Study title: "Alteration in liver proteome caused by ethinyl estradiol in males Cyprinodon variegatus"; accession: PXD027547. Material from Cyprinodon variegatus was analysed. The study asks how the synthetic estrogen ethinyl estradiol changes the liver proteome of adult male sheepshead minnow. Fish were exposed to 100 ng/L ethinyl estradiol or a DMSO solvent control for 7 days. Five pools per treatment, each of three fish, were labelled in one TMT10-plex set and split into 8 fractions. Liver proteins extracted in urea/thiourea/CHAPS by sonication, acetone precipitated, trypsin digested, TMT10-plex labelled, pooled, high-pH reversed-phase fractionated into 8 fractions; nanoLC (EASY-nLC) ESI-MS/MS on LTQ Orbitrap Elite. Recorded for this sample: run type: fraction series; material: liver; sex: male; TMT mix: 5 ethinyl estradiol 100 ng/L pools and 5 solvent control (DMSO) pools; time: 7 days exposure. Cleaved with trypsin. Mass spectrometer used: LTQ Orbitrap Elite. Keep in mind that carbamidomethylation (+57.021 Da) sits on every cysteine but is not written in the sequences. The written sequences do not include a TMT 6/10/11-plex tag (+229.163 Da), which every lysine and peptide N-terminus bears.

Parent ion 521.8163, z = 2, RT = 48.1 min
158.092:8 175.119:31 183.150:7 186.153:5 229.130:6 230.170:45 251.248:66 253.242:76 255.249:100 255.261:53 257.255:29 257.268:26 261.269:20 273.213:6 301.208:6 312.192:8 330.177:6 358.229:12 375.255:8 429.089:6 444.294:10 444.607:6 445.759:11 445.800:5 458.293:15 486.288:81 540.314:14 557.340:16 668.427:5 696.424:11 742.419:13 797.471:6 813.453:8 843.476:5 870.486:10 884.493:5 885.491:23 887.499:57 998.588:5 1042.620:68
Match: AGQPLTAR
Estimated confidence: 99%
Elemental formula: C42[13C]4H80N13[15N]O13
Intensity explained: 40%
Cleavages seen: 6 of 7
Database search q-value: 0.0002
Protein match: Peroxiredoxin-6 (A0A3Q2E494)
Observed mass: 1041.618 Da
Order taken from the database: P4-L5
Labelled peaks: 158.092 [y1-NH3], 175.119 [y1], 229.130 [y2-NH3], 230.170 [cleaved tag], 273.213 [a1], 301.208 [b1], 312.192 [PLT internal], 330.177 [y3-NH3], 358.229 [b2], 458.293 [a3], 486.288 [b3], 540.314 [y5-NH3], 557.340 [y5], 668.427 [a5], 696.424 [b5], 742.419 [y7], 797.471 [b6], 1042.620 [parent]